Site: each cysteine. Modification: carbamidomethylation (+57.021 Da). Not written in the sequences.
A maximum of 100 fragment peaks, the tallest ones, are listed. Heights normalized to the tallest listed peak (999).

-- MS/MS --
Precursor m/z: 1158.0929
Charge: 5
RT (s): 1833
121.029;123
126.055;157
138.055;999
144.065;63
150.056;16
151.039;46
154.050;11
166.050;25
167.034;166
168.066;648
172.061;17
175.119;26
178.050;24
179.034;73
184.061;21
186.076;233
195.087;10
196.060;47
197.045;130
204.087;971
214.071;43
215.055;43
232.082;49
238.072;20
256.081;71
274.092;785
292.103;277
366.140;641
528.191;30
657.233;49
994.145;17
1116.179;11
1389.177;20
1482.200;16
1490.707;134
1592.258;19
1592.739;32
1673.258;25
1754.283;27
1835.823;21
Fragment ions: no assignments
First choice: not identified
Observed mass: 5785.428 Da

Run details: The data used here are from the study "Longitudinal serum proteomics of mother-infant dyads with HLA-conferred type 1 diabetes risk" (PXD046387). Material from Homo sapiens was analysed. Sample details: material: serum; clinical group: HLA-conferred type 1 diabetes risk. The proteins were cleaved with trypsin. Spectra from Q Exactive HF, fragmentation method HCD.